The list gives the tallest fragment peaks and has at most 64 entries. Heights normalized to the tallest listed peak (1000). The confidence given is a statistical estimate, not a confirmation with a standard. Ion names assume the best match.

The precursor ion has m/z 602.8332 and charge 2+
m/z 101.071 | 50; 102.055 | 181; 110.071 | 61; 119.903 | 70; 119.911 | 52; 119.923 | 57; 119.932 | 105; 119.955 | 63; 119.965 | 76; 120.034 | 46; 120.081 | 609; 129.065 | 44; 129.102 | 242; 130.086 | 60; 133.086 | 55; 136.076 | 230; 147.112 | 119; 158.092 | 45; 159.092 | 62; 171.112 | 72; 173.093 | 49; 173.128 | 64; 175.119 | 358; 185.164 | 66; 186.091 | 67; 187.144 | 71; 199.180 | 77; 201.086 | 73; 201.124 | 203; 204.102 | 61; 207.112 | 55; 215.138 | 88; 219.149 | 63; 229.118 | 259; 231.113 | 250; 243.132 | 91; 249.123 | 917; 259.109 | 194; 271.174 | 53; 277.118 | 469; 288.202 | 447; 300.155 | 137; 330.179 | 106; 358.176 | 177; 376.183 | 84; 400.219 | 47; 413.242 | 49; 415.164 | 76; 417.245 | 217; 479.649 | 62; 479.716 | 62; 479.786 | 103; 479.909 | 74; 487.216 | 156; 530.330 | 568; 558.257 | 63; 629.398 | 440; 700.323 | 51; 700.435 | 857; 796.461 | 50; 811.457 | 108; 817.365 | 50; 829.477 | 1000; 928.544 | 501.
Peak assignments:
ion	m/z
y1+ +R	175.119
y2+ +L	288.202
y3+ +E	417.245
y4+ +L	530.330
y5+ +V	629.398
y6+ +A	700.435
y7+ +E	829.477
y8+ +V	928.544
b2+ +EF	277.118
b3+ +V	376.183
y1-NH3+	158.092
y2-NH3+	271.174
y3-NH3+	400.219
b2-H2O+	259.109
b3-H2O+	358.176
b4-H2O+	487.216
b5-H2O+	558.257
a1+	102.055
a2+	249.123
int. AV	171.112
int. EA-CO	173.093
int. EA	201.086
int. VE-CO	201.124
int. LE-CO	215.138
int. VE	229.118
int. LE	243.132
int. VEA	300.155
int. EAVL	413.242
immonium F	120.081
Best match: EFVEAVLELR (confident)
Modified residues: none; Precursor error: +1.6 ppm; Protein: Core histone macro-H2A.1 (MACROH2A1, O75367); Location: 237-246; Measured neutral mass: 1203.652 Da

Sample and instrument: Organism of origin: Homo sapiens. Protease: trypsin. MS instrument: Q Exactive | fragmentation: HCD.